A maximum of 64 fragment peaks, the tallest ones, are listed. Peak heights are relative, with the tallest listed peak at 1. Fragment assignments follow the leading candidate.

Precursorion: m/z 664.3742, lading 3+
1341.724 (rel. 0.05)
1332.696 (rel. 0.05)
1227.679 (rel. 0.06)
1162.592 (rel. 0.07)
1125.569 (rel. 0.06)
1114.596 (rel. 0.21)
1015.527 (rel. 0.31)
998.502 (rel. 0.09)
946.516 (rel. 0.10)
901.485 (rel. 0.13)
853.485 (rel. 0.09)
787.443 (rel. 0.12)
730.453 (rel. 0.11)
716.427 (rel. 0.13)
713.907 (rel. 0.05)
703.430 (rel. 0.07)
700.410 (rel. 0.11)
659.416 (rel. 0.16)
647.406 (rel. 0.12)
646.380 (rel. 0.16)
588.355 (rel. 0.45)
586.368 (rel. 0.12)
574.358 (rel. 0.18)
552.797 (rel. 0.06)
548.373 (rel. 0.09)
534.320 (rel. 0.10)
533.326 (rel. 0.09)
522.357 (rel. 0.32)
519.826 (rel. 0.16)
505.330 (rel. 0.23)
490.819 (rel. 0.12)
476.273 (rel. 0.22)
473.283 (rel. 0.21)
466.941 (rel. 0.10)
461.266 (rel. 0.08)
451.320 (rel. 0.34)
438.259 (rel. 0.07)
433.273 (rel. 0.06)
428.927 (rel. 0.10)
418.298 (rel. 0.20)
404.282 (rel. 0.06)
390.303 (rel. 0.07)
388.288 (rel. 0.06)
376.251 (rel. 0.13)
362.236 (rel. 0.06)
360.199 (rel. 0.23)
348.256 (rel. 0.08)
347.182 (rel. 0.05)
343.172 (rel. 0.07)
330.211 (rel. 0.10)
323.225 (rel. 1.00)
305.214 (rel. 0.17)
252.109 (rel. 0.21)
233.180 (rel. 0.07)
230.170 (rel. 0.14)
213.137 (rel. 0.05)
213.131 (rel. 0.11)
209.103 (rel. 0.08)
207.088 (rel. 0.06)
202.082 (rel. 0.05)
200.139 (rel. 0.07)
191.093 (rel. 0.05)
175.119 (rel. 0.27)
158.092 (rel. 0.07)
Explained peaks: y1 at 451.320; y2 at 522.357; b2 at 505.330; b1 at 418.298; whole tag at 305.214; y3 at 659.416; y4 at 730.453; y3(2+) at 330.211; b6 at 946.516; b8 at 1162.592; b4 at 703.430; a1 at 390.303; b10 at 1332.696
Candidate: (tmtpro)-LSPTQDSEVAHAK(tmtpro) (0.99)
Chemical formula: C74[13C]14H145N19[15N]4O28 | Matched intensity: 22% | Bonds covered: 9 of 12 | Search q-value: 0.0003 | Protein match: Coiled-coil domain-containing protein 86 (Ccdc86, Q5XIB5) | Position in protein: 123-135 | Taxon: Rattus norvegicus | Observed mass: 1990.101 Da | Residues the ladder does not order: P3-T4, Q5-D6, S7-E8

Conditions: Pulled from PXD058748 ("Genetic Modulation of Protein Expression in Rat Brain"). Species: Rattus norvegicus. Proteins were digested with trypsin. The measurements used Orbitrap Fusion as the mass spectrometer and HCD for fragmentation.